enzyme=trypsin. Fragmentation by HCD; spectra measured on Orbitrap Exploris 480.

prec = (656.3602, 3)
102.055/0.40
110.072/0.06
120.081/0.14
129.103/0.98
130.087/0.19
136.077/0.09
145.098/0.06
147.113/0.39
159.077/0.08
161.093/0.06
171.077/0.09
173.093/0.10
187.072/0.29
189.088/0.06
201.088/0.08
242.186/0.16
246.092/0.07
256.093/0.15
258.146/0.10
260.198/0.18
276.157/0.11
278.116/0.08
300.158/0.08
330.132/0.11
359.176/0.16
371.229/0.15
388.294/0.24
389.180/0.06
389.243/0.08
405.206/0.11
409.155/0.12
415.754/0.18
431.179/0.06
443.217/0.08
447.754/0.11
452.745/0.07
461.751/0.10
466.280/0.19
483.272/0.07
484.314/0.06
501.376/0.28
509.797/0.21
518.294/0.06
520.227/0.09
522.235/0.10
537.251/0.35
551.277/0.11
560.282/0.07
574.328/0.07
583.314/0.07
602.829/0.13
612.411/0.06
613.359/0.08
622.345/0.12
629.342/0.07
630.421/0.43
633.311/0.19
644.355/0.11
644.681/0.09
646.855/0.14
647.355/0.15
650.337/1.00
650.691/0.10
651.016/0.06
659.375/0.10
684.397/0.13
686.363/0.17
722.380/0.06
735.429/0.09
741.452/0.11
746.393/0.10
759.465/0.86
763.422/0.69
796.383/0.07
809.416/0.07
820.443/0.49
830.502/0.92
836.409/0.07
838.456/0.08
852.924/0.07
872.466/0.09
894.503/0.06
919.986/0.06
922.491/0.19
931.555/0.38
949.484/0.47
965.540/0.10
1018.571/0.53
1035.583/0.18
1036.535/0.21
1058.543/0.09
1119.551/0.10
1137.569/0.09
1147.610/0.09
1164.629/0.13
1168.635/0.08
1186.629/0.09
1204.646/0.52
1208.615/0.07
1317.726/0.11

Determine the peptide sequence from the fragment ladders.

Precursor (3+) at m/z 656.3602: neutral mass 1966.059 Da.

y ladder as read from the C-terminus, with water plus a proton (19.018) as the base:
y1 147.113: +128.095 = K
y2 260.198: +113.085 = L/I
y3 388.294: +128.096 = K
y4 501.376: +113.082 = L/I
y5 630.421: +129.045 = E
y6 759.465: +129.044 = E
y7 830.502: +71.037 = A
y8 931.555: +101.053 = T
y ion 1204.646: +273.091 = a stretch that the mass alone does not identify
y ion 1317.726: +113.080 = L/I
From the last y ion up to MH+: 649.34 = a stretch that the mass alone does not identify

b series, read from the N-terminus, beginning at a proton (1.007):
b ion 537.251: +536.244 = a stretch that the mass alone does not identify
b ion 650.337: +113.086 = L/I
b ion 763.422: +113.085 = L/I
b ion 820.443: +57.021 = G
b ion 949.484: +129.041 = E
b ion 1137.569: +188.085 = a gap that could be S + T

Given the precursor mass, the b ion at 949.484 and the y ion at 931.555 break bonds that are 87.03 apart: S

Putting the steps together: [536.244]LLGESTAEELKLK. This is not a full sequence. L is written for L/I.

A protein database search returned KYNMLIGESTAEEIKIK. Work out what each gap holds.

536.244: KYNM, 536.242 by calculation
Total: 1966.045 Da calculated, 1966.059 Da from the precursor.

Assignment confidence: 99%
Peak assignments: [(147.113, "y1"), (260.198, "y2"), (388.294, "y3"), (501.376, "y4"), (630.421, "y5"), (759.465, "y6"), (830.502, "y7"), (415.754, "y7 2+"), (931.555, "y8"), (466.280, "y8 2+"), (509.797, "y9 2+"), (1204.646, "y11"), (602.829, "y11 2+"), (1317.726, "y12"), (659.375, "y12 2+"), (838.456, "y15 2+"), (919.986, "y16 2+"), (537.251, "b4"), (650.337, "b5"), (763.422, "b6"), (820.443, "b7"), (949.484, "b8"), (1137.569, "b10"), (129.103, "y1-H2O"), (130.087, "y1-NH3"), (242.186, "y2-H2O"), (612.411, "y5-H2O"), (741.452, "y6-H2O"), (371.229, "y6-H2O 2+"), (1186.629, "y11-H2O"), (389.180, "b3-NH3"), (520.227, "b4-NH3"), (633.311, "b5-NH3"), (746.393, "b6-NH3"), (1119.551, "b10-H2O"), (560.282, "b10-H2O 2+"), (622.345, "a5"), (735.429, "a6"), (145.098, "int TA-CO"), (159.077, "int GE-CO"), (161.093, "int ST-CO"), (171.077, "int ST-H2O"), (173.093, "int TA"), (187.072, "int GE"), (189.088, "int ST"), (201.088, "int AE"), (246.092, "int NM"), (278.116, "int YN"), (300.158, "int IGE"), (330.132, "int AEE"), (359.176, "int NML"), (409.155, "int YNM"), (431.179, "int TAEE"), (443.217, "int AEEI"), (484.314, "int EIKI"), (102.055, "Imm-E"), (136.077, "Imm-Y")]